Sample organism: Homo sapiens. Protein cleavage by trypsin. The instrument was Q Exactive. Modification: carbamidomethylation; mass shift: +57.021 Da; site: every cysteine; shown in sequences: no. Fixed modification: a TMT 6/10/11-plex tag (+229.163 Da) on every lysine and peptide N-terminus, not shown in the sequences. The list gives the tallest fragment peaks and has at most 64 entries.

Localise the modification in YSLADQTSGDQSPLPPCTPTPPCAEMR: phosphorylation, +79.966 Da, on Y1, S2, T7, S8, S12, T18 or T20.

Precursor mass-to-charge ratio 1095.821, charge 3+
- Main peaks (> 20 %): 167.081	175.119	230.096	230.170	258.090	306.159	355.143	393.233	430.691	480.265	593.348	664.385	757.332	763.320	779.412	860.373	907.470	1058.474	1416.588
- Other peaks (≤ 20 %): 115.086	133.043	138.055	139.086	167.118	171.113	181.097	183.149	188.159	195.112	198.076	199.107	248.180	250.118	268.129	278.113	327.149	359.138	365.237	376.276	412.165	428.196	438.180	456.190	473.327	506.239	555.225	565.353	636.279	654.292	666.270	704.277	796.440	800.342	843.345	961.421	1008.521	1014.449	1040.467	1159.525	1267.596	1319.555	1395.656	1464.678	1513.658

b10 at 1267.596 and b11 at 1395.656 can be explained by S12 but not by S8. Agreement with b7 at 1008.521, b10 at 1267.596 and b11 at 1395.656 is found for S12 but not for T7. y13++ at 757.332, y10 at 1159.525 and y13 at 1513.658 will fit S12 but will not fit T18. The modification lies on S12, hence YSLADQTSGDQS[Phospho]PLPPCTPTPPCAEMR.

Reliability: 99%
Assignments:
mz,ion
133.043,immonium C(cam)
167.118,int. PP-CO
171.113,int. TP-CO
175.119,y1
181.097,int. TP-H2O
195.112,int. PP
199.107,int. TP
230.096,int. PC-CO
230.170,cleaved tag
258.090,int. PC
306.159,y2
355.143,int. PPC
359.138,int. PCT
365.237,a1
393.233,b1
430.691,y7++
456.190,int. PPCT
480.265,b2
506.239,y4
555.225,int. PPCAE
565.353,a3
593.348,b3
654.292,int. PPCTPT
664.385,b4
666.270,y5
757.332,y13++
763.320,y6
779.412,b5
843.345,y7-NH3
860.373,y7
907.470,b6
961.421,y8
1008.521,b7
1040.467,y9-H2O
1058.474,y9
1159.525,y10
1267.596,b10
1319.555,y11
1395.656,b11
1464.678,b12-H3PO4
1513.658,y13